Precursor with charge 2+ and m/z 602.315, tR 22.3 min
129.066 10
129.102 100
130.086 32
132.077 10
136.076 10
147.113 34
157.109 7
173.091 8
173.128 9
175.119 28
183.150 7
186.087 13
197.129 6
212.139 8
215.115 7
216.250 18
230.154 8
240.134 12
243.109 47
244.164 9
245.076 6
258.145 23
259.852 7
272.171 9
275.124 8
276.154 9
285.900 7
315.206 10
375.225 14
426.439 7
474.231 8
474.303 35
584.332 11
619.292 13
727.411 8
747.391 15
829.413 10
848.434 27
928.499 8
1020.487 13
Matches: {"GGQITKEDVEK": "99%"}
Molecular formula: C50H86N14O20 | Calculated mass: 1202.6143 Da | Explained intensity: 52% | Backbone bonds with an ion: 7 of 10 | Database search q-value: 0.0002 | Neutral mass: 1202.615 Da | Residues the ladder does not order: G1-Q3, E7-D8
Fragment matches: [(147.113, "y1"), (276.154, "y2"), (375.225, "y3"), (619.292, "y5"), (747.391, "y6"), (848.434, "y7"), (243.109, "b3"), (829.413, "b8"), (129.102, "y1-H2O"), (130.086, "y1-NH3"), (258.145, "y2-H2O"), (215.115, "a3")]

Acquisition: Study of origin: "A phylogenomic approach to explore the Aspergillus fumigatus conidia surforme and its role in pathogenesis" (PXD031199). Sample conditions: material: conidial surface peptides (trypsin shaving); medium: potato dextrose agar. The protease here was trypsin. Data were collected on Q Exactive HF.